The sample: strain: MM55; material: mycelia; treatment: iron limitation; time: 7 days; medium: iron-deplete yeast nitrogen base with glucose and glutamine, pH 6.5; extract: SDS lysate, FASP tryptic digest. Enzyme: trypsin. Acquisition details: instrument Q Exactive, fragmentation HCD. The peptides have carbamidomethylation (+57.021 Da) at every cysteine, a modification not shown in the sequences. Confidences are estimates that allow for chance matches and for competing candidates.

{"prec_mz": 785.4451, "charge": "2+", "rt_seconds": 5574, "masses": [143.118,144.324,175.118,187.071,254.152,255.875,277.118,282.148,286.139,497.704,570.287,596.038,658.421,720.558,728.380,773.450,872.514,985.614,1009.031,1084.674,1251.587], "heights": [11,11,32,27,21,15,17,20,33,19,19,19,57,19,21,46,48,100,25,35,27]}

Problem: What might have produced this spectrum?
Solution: EGIDAVIVDSVLAIR
Chance of being right: 0.99

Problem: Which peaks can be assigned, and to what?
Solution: 175.118 y1; 187.071 b2; 282.148 b3-H2O; 286.139 internal GID; 658.421 y6; 773.450 y7; 872.514 y8; 985.614 y9; 1084.674 y10

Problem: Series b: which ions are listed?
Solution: b2.

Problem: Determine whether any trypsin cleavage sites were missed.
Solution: None.

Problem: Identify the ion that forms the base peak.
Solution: At m/z 985.614 the ion is y9, which denotes the last 9 residues (IVDSVLAIR), charge 1+.

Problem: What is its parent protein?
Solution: Glycerophosphodiester phosphodiesterase GDE1 (MMYC01_200743, A0A175WI66), residues 1122 to 1136.